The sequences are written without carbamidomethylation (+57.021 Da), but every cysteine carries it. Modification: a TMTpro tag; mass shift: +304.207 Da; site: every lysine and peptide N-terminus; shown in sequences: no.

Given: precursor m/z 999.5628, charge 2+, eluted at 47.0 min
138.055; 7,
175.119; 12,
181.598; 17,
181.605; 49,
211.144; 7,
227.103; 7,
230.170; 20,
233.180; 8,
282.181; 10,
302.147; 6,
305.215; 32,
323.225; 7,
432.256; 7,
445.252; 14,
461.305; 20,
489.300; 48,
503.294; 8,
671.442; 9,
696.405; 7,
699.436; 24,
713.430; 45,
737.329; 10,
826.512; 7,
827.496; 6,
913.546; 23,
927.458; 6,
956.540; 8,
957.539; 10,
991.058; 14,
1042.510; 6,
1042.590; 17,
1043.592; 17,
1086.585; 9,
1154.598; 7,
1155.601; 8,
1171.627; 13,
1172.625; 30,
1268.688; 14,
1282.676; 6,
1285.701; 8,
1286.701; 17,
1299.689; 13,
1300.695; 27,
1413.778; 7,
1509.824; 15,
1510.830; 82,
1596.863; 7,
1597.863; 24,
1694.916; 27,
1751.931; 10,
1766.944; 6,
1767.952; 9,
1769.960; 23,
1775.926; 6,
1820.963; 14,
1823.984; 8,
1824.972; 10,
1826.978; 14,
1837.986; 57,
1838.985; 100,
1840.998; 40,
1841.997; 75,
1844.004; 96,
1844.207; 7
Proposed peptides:
1. PSPIQEESIPIALSGR (confidence 0.99)
Modified residues: only the fixed ones
Chemical formula: C82[13C]7H149N21[15N]2O28
Precursor error: -0.4 ppm
Intensity explained: 34%
Backbone bonds with an ion: 11 of 15
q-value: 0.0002
Residues the ladder does not order: P3-I4, P10-I11, L13-G15
Fragment annotation: 175.119 = y1; 432.256 = y4; 503.294 = y5; 713.430 = y7; 826.512 = y8; 913.546 = y9; 1042.590 = y10; 1171.627 = y11; 1299.689 = y12; 1509.824 = y14; 1596.863 = y15; 489.300 = b2; 699.436 = b4; 827.496 = b5; 956.540 = b6; 1172.625 = b8; 1285.701 = b9; 302.147 = y3-NH3; 696.405 = y7-NH3; 1282.676 = y12-NH3; 1154.598 = b8-H2O; 461.305 = a2; 671.442 = a4; 991.058 = p-NH3(2+); 282.181 = int. PIA; 305.215 = cleaved tag; 1043.592 = y10+i; 1155.601 = b8-H2O+i

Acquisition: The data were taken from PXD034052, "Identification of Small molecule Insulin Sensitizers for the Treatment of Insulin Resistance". The sample material stems from Mus musculus. Recorded for this sample: multiplex: pooled TMTpro-16plex channels of mixed experimental conditions. The proteins had been digested by trypsin. Fragmentation by HCD; spectra measured on Orbitrap Eclipse.